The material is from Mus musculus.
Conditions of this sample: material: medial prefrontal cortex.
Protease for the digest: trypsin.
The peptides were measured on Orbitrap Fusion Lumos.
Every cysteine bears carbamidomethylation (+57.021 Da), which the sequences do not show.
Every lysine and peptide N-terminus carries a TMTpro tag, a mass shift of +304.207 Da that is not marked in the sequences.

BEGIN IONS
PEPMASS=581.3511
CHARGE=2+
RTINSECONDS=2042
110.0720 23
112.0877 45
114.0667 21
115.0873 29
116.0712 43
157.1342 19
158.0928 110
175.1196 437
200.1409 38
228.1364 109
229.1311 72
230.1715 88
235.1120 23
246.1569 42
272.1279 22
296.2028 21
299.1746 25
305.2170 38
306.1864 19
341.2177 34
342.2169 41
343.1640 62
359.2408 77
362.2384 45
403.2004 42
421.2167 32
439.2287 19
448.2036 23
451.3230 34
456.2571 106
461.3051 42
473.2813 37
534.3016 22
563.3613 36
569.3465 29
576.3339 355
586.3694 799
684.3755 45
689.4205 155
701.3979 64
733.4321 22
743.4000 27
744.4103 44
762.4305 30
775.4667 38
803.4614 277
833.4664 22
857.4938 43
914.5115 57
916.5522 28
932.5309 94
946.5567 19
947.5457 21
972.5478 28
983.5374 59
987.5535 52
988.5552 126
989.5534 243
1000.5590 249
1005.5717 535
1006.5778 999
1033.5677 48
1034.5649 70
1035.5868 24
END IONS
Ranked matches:
- GVDLNLAR - 99%
Elemental formula: C44[13C]7H89N13[15N]2O15 | Share of listed intensity explained: 49% | From protein: Calcium/calmodulin-dependent protein kinase kinase 2 (Camkk2, Q8C078)
Peak identities: immonium R-NH3 112.0877, y1-NH3 158.0928, y1 175.1196, internal LN-CO 200.1409, internal LN 228.1364, y2-NH3 229.1311, y2 246.1569, internal NLA 299.1746, intact tag 305.2170, internal LNL 341.2177, y3-NH3 342.2169, internal DLN 343.1640, y3 359.2408, b1 362.2384, y4-NH3 456.2571, b2 461.3051, y4 473.2813, y5-NH3 569.3465, b3 576.3339, y5 586.3694, y6-NH3 684.3755, b4 689.4205, y6 701.3979, a5 775.4667, b5 803.4614, b6 916.5522